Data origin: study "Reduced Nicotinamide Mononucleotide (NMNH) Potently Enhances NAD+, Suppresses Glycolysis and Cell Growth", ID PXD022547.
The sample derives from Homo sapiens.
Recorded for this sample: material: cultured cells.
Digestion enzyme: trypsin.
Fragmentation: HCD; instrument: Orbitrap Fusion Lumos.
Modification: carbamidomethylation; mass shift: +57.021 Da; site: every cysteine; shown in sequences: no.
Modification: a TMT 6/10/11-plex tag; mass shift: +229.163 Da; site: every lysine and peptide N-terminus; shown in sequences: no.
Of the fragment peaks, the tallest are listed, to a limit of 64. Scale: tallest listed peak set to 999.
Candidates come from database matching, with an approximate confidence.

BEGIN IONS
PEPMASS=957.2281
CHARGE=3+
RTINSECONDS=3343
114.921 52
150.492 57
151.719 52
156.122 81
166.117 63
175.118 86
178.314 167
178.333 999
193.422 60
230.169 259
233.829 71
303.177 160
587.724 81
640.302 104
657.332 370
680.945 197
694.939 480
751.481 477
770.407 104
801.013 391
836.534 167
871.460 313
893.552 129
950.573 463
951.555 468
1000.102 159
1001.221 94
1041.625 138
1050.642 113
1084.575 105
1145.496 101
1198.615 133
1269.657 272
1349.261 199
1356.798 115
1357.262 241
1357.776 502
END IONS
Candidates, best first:
- DKLKSELVANNVTLPAGEQR, 99%
PTMs: only the fixed ones
Calculated mass: 2868.6641 Da
Cleavages seen: 11 of 19
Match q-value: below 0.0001
Species: Homo sapiens
Observed mass: 2868.662 Da
Order taken from the database: D1-E6, P15-E18
Ion assignments: 175.118 -> y1 | 230.169 -> intact tag | 303.177 -> y2 | 640.302 -> y6-NH3 | 657.332 -> y6 | 694.939 -> b6(2+) | 751.481 -> b7(2+) | 770.407 -> y7 | 801.013 -> b8(2+) | 836.534 -> b9(2+) | 871.460 -> y8 | 893.552 -> b10(2+) | 950.573 -> b11(2+) | 951.555 -> prec-NH3(3+) | 1000.102 -> b12(2+) | 1041.625 -> b13-H2O(2+) | 1050.642 -> b13(2+) | 1084.575 -> y10 | 1198.615 -> y11 | 1269.657 -> y12